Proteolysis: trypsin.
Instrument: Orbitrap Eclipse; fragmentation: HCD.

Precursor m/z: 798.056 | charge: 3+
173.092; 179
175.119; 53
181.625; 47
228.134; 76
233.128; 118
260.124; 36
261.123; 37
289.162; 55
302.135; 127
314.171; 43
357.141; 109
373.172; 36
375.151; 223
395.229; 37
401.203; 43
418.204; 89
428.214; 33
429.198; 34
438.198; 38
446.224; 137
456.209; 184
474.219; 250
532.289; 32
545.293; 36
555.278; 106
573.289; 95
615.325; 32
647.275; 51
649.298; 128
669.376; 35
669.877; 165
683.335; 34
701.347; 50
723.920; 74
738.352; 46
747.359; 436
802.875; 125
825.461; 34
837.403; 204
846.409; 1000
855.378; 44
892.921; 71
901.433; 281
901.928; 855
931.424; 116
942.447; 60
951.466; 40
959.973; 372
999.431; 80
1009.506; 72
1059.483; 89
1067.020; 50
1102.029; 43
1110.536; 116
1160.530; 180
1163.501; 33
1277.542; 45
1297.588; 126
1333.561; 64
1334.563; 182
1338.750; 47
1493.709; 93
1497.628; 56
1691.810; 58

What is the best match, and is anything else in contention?
1) TASDVVQPTPVHTQGQVNDENR, 0.99

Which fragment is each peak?
173.092 is b(2) | 175.119 is y(1) | 228.134 is int VQ | 260.124 is b(3) | 289.162 is y(2) | 302.135 is int SDV | 314.171 is int DVV | 357.141 is b(4)-H2O | 373.172 is int ASDV | 375.151 is b(4) | 395.229 is int PTPV | 401.203 is int SDVV | 418.204 is y(3) | 446.224 is a(5) | 456.209 is b(5)-H2O | 474.219 is b(5) | 532.289 is int PTPVH | 545.293 is a(6) | 555.278 is b(6)-H2O | 573.289 is b(6) | 647.275 is y(5) | 649.298 is y(11)++ | 683.335 is b(7)-H2O | 701.347 is b(7) | 738.352 is y(13)-H2O++ | 747.359 is y(13)++ | 837.403 is y(15)-H2O++ | 846.409 is y(15)++ | 901.433 is y(16)-H2O++ | 901.928 is y(16)-NH3++ | 931.424 is y(8) | 951.466 is y(17)-NH3++ | 959.973 is y(17)++ | 1009.506 is y(18)++ | 1059.483 is y(9) | 1067.020 is y(19)++ | 1102.029 is y(20)-NH3++ | 1110.536 is y(20)++ | 1160.530 is y(10) | 1297.588 is y(11) | 1493.709 is y(13) | 1691.810 is y(15)

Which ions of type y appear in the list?
y1, y2, y3, y5, y8, y9, y10, y11, y13, y15, y17, y18, y19 and y20.

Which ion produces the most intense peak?
m/z 846.409 is due to y(15)++, that is, the last 15 residues (PTPVHTQGQVNDENR), charge 2+.